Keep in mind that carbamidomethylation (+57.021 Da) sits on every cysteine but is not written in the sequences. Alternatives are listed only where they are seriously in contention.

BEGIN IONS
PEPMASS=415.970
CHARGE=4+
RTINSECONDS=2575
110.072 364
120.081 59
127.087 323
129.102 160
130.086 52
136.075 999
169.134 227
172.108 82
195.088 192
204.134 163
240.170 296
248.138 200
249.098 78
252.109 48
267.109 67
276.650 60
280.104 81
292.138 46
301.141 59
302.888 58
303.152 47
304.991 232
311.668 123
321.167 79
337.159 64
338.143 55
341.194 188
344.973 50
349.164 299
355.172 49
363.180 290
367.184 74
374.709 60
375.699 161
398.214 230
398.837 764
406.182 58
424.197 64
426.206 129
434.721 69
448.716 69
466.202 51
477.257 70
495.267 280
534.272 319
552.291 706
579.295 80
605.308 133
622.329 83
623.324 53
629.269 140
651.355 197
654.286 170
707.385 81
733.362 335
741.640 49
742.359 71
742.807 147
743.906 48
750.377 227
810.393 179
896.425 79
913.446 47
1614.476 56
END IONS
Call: (+43.01)-KLEHAQYPVGPGHGK (90%)
Modifications: carbamylation on the N-terminus
Explained intensity: 59%
Bond coverage: 10 of 14
Observed mass: 1659.851 Da
Explained peaks: [(136.075, "imm. Y"), (552.291, "y6"), (110.072, "imm. H"), (733.362, "b6-NH3"), (534.272, "b4-NH3"), (349.164, "int. GPGH"), (495.267, "y5"), (398.214, "y4"), (248.138, "y5 2+"), (651.355, "y7"), (195.088, "int. GH"), (341.194, "y3"), (204.134, "y2"), (375.699, "b6 2+"), (129.102, "y1-H2O"), (605.308, "b5-NH3"), (311.668, "b5 2+"), (622.329, "b5"), (172.108, "b1"), (896.425, "b7-NH3"), (249.098, "int. EH-H2O"), (367.184, "b6-NH3 2+"), (448.716, "b7-NH3 2+"), (267.109, "int. EH"), (337.159, "int. HAQ"), (276.650, "y6 2+"), (374.709, "y8 2+"), (338.143, "int. EHA"), (623.324, "b11-H2O 2+"), (130.086, "y1-NH3"), (466.202, "int. EHAQ"), (252.109, "int. GHG"), (913.446, "b7"), (303.152, "b5-NH3 2+")]

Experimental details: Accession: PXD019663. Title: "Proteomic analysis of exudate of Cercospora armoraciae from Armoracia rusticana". The sample was sourced from Cercospora armoraciae. Exudate collected after 20 days on PDA; cold acetone precipitation, urea/SDS solubilisation, DTT/iodoacetamide, filter-aided trypsin digestion; nano-LC C18 120 min gradient on Q Exactive, data-dependent HCD MS/MS, label-free. The sample: material: hyphal exudate droplets; medium: potato dextrose agar; time: 20 days growth. Digested with trypsin. Acquisition instrument: Orbitrap Fusion Lumos.